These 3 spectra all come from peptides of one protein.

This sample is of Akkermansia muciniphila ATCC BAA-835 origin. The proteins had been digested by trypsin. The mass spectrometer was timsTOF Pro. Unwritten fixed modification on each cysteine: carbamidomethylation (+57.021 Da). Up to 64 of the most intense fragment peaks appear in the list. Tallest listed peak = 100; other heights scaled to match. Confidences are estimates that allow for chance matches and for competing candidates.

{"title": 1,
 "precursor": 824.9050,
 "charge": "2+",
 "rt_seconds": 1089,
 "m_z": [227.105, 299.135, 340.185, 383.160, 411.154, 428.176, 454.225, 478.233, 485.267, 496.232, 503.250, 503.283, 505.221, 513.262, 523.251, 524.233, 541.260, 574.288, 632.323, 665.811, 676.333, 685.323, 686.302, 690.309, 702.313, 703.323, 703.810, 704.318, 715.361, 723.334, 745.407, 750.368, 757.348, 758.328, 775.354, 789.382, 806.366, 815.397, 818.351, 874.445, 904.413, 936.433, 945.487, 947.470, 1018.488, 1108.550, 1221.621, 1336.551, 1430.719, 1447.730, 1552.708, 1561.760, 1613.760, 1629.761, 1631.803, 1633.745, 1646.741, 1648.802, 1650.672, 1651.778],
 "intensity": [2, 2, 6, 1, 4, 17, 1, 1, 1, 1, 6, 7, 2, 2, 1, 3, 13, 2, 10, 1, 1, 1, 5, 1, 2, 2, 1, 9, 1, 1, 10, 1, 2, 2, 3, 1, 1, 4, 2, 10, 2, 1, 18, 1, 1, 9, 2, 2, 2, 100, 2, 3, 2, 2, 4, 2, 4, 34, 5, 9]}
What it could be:
  SNPELYAEIEEQVK (99%)
Interpreted peaks:
503.283 → y4+
632.323 → y5+
745.407 → y6+
874.445 → y7+
945.487 → y8+
1108.550 → y9+
1221.621 → y10+
1447.730 → y12+
1561.760 → y13+
299.135 → b3+
428.176 → b4+
541.260 → b5+
704.318 → b6+
775.354 → b7+
904.413 → b8+
485.267 → y4-H2O+
1430.719 → y12-NH3+
715.361 → y12-H2O++
411.154 → b4-NH3+
523.251 → b5-H2O+
524.233 → b5-NH3+
686.302 → b6-H2O+
757.348 → b7-H2O+
758.328 → b7-NH3+
513.262 → a5+
676.333 → a6+
1648.802 → p+
340.185 → int PEL
454.225 → int NPEL
503.250 → int PELY
574.288 → int PELYA
703.323 → int PELYAE

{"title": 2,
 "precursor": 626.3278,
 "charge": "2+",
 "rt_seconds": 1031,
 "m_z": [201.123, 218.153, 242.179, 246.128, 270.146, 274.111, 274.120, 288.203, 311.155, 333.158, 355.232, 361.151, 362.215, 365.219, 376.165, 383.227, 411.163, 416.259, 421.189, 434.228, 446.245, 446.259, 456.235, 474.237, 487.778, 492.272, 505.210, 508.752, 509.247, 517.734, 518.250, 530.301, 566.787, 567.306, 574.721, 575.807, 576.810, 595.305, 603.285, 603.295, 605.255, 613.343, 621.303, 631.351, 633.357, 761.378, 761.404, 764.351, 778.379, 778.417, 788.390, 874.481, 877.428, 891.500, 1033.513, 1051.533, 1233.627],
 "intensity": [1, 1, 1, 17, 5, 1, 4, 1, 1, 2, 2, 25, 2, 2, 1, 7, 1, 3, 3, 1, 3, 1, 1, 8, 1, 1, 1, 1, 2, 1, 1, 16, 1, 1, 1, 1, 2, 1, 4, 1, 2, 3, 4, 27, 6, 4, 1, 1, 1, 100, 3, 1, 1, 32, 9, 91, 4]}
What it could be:
  TVCIFTNQIR (99%)
Interpreted peaks:
288.203 → y2+
416.259 → y3+
530.301 → y4+
631.351 → y5+
778.417 → y6+
891.500 → y7+
446.259 → y7++
1051.533 → y8+
575.807 → y9++
201.123 → b2+
361.151 → b3+
474.237 → b4+
621.303 → b5+
613.343 → y5-H2O+
761.404 → y6-NH3+
874.481 → y7-NH3+
1033.513 → y8-H2O+
456.235 → b4-H2O+
603.295 → b5-H2O+
333.158 → a3+
446.245 → a4+
246.128 → int CI-CO
274.120 → int CI
421.189 → int CIF

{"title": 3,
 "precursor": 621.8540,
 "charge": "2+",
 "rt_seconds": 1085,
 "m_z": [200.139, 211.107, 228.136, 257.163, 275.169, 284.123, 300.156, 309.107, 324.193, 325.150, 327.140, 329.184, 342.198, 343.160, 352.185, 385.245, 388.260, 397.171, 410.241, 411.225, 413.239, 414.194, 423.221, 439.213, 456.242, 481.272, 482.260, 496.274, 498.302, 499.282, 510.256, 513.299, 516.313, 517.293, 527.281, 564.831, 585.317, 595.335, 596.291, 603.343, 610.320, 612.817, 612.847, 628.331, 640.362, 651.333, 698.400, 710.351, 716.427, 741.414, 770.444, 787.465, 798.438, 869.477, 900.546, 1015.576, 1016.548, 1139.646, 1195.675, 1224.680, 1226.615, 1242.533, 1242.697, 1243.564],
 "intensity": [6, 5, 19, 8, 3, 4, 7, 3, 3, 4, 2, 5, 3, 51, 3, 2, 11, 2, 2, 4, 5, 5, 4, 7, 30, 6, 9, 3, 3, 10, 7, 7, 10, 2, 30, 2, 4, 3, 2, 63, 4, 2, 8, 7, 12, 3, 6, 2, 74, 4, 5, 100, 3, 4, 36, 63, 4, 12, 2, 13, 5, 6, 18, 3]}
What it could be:
  NLDLALSQIQK (99%)
Interpreted peaks:
275.169 → y2+
388.260 → y3+
516.313 → y4+
603.343 → y5+
716.427 → y6+
787.465 → y7+
900.546 → y8+
1015.576 → y9+
564.831 → y10++
228.136 → b2+
343.160 → b3+
456.242 → b4+
527.281 → b5+
640.362 → b6+
498.302 → y4-H2O+
499.282 → y4-NH3+
770.444 → y7-NH3+
211.107 → b2-NH3+
325.150 → b3-H2O+
439.213 → b4-NH3+
510.256 → b5-NH3+
200.139 → a2+
612.847 → p-H2O++
1242.697 → p+
300.156 → int DLA
329.184 → int LSQ
385.245 → int LALS
413.239 → int LDLA

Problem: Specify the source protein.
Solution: Protein RecA (recA, B2UPW5).

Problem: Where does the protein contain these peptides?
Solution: NLDLALSQIQK (21-31), TVCIFTNQIR (199-208), SNPELYAEIEEQVK (324-337).

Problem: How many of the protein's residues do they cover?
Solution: They cover 10% of the protein, 35 of its 346 residues.